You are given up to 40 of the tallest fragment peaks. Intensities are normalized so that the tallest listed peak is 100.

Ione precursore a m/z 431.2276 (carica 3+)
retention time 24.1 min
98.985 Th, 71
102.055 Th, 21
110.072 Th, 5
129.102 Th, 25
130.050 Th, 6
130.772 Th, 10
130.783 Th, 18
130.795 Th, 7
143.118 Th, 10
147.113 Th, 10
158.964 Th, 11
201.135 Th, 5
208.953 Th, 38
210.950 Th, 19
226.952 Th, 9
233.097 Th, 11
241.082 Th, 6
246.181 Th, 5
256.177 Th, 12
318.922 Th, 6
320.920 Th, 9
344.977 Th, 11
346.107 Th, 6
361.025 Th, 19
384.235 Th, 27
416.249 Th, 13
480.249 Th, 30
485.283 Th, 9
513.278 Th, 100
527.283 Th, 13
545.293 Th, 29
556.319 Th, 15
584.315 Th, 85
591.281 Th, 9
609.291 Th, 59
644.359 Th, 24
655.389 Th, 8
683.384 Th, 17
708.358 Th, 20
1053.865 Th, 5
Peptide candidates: {"RVQEAVESM[Oxidation]VK": "99%"}
Mods: oxidation on M9; Formula: C53H94N16O19S; Calculated mass: 1290.6602 Da; Precursor error: +0.6 ppm; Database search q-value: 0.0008; Protein match: Protein FAM136A (FAM136A, Q96C01); Position in protein: 8-18; Protein's organism: Homo sapiens; Order not fixed by the main ion series: R1-V2, S8-M9
Fragment ions: y1 (147.11), y2 (246.18), y4 (480.25), y5 (609.29), y6 (708.36), b2 (256.18), b3 (384.24), b4 (513.28), b5 (584.32), b6 (683.38), y1-H2O (129.10), y4-CH4SO (416.25), y5-CH4SO (545.29), y5-H2O (591.28), y6-CH4SO (644.36), a4 (485.28), a5 (556.32), a6 (655.39), imm. E (102.06)

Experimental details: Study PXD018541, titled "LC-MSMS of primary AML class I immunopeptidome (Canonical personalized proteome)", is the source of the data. The biological source of the sample is Homo sapiens. Recorded for this sample: material: leukemic blasts; clinical group: acute myeloid leukemia; extract: MHC class I peptides. Protease: none. The data come from Q Exactive HF.